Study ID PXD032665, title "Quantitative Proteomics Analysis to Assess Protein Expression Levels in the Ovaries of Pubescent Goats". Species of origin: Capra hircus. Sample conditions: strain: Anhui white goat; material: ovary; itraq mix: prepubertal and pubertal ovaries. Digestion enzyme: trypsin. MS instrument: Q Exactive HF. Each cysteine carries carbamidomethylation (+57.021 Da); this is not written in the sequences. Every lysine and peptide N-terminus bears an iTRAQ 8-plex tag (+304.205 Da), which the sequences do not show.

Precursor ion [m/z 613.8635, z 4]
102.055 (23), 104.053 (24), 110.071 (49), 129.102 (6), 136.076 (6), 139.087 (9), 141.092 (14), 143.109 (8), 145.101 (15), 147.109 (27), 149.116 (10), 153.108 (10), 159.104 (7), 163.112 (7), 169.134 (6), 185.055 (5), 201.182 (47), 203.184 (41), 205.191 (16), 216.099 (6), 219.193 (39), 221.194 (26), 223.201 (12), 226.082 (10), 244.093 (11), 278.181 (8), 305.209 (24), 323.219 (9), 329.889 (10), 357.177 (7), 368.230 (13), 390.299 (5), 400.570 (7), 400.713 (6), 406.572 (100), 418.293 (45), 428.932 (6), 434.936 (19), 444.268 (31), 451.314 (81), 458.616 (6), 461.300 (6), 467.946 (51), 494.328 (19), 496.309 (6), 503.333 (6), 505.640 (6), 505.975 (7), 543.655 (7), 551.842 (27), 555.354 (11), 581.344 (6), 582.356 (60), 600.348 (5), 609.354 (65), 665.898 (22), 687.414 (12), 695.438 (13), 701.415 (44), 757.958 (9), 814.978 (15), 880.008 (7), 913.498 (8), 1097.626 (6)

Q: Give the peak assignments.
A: 451.314 y1; 582.356 y2; 695.438 y3; 418.293 b1; 555.354 b2; 278.181 b2^2+; 494.328 b3^2+; 329.889 b3^3+; 551.842 b4^2+; 368.230 b4^3+; 609.354 b5^2+; 406.572 b5^3+; 665.898 b6^2+; 444.268 b6^3+; 701.415 b7^2+; 467.946 b7^3+; 757.958 b8^2+; 505.640 b8^3+; 814.978 b9^2+; 543.655 b9^3+; 600.348 b5-H2O^2+; 390.299 a1; 226.082 internal NE-H2O; 244.093 internal NE; 357.177 internal INE; 102.055 imm. E; 104.053 imm. M; 110.071 imm. H; 305.209 whole tag; 505.975 b8^3+ 13C

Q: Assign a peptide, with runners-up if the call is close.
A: LHKN(+0.98)DIAINELMK
Assignment confidence: 99%
Runners-up: -

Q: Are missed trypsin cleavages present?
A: 1, namely after K3.